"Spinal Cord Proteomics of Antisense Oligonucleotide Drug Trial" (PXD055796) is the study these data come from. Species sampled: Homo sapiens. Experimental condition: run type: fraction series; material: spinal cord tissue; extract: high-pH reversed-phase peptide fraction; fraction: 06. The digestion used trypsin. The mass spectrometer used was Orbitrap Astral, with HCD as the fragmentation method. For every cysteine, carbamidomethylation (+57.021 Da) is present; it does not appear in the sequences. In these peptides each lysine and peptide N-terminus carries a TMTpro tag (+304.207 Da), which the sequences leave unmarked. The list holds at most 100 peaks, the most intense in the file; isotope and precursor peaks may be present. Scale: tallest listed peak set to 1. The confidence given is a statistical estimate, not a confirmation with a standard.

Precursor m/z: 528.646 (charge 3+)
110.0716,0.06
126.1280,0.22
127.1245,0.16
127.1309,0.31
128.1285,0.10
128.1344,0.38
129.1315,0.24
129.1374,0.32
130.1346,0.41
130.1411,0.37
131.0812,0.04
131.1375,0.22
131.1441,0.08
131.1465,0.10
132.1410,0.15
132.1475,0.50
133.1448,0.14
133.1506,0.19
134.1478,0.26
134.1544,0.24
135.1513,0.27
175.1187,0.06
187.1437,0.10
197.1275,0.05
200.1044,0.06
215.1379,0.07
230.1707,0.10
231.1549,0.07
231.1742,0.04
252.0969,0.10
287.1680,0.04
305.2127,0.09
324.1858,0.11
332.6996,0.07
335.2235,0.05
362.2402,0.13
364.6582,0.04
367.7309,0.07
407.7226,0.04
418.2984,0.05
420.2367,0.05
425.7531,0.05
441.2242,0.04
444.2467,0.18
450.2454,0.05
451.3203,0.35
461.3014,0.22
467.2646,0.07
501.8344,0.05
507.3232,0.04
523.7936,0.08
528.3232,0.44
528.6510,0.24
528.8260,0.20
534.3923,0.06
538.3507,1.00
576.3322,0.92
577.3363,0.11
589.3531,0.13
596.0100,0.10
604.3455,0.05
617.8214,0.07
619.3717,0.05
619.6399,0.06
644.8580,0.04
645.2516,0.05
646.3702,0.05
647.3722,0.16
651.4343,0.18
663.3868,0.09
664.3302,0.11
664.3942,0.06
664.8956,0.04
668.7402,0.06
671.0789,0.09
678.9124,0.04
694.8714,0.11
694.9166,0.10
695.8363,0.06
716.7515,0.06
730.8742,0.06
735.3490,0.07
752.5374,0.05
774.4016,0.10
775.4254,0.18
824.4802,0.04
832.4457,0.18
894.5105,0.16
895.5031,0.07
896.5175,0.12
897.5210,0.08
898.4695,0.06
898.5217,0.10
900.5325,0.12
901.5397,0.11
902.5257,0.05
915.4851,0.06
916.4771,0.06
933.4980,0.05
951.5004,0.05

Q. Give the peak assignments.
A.
- y1 +K, 451.3203
- y2 +S, 538.3507
- y3 +L, 651.4343
- b1 +G, 362.2402
- b2 +V, 461.3014
- b3 +D, 576.3322
- b4 +A, 647.3722
- b5 +Q, 775.4254
- b6 +G, 832.4457
- b7 +T, 933.4980
- b7-H2O, 915.4851
- b7-NH3, 916.4771
- a4, 619.3717
- whole tag, 305.2127
- reporter ion, 126.1280
- reporter ion, 127.1245
- reporter ion, 127.1309
- reporter ion, 128.1285
- reporter ion, 128.1344
- reporter ion, 129.1315
- reporter ion, 129.1374
- reporter ion, 130.1346
- reporter ion, 130.1411
- reporter ion, 131.1375
- reporter ion, 131.1441
- reporter ion, 131.1465
- reporter ion, 132.1410
- reporter ion, 132.1475
- reporter ion, 133.1448
- reporter ion, 133.1506
- reporter ion, 134.1478
- reporter ion, 134.1544
- reporter ion, 135.1513
- b3 13C, 577.3363

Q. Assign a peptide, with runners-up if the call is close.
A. GVDAQGTLSK
Conf.: 0.99

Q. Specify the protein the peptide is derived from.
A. Myelin basic protein (MBP, P02686), residues 277 to 286.

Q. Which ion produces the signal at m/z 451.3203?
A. You are looking at y1 at m/z 451.3203, which corresponds to the last residue (K), charge 1+.

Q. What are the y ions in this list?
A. y1, y2 and y3.

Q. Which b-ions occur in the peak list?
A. b1, b2, b3, b4, b5, b6 and b7.